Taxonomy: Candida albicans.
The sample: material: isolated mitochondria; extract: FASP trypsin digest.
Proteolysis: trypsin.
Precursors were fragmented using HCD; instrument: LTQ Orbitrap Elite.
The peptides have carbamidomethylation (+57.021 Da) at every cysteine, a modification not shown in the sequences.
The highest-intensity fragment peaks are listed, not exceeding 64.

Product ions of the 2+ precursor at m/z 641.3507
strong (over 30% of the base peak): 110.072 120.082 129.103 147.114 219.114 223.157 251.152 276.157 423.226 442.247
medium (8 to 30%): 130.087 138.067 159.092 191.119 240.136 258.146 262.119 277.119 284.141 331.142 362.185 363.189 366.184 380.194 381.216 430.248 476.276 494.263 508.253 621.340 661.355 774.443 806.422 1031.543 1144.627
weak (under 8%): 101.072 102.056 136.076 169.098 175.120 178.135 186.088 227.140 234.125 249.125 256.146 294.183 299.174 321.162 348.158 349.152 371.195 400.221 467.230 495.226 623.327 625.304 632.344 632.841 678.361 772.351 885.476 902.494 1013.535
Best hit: HLEQIGQLSEK (fairly high)
Modified residues: none; Formula: C55H92N16O19; Calculated monoisotopic mass: 1280.6725 Da; Error: +11.2 ppm; Cleavages seen: 10 of 10; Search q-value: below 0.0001; Source protein: Proteasome regulatory particle lid subunit (RPN7, A0A1D8PTV0); Protein positions: 160-170; Protein's organism: Candida albicans; Precursor neutral mass: 1280.687 Da
Interpreted peaks: {"101.072": "immonium Q", "102.056": "immonium E", "110.072": "immonium H", "129.103": "y1-H2O", "130.087": "y1-NH3", "147.114": "y1", "186.088": "internal GQ", "223.157": "a2", "251.152": "b2", "258.146": "y2-H2O", "276.157": "y2", "299.174": "internal QIG", "362.185": "b3-H2O", "363.189": "y3", "371.195": "internal LEQ", "380.194": "b3", "476.276": "y4", "508.253": "b4", "621.340": "b5", "632.344": "p-H2O(2+)", "632.841": "p-H2O(2+) isotope", "661.355": "y6", "678.361": "b6", "774.443": "y7", "806.422": "b7", "885.476": "y8-NH3", "902.494": "y8", "1013.535": "y9-H2O", "1031.543": "y9", "1144.627": "y10"}